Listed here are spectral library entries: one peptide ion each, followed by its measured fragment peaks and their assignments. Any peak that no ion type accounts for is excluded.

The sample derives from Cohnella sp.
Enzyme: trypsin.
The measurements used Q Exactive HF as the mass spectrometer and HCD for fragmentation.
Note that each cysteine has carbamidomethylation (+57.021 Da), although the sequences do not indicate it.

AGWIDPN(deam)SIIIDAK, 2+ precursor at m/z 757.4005
101.072 : 10 = a2
129.103 : 20 = y1-H2O
130.087 : 10 = y1-NH3
147.113 : 21 = y1
159.092 : 100 = immonium W
218.150 : 11 = y2
315.146 : 82 = b3
400.237 : 15 = a4
428.232 : 10 = b4
446.263 : 12 = y4
559.347 : 10 = y5
971.544 : 73 = y9
1086.571 : 48 = y10
1199.656 : 21 = y11
Est. probability: 0.95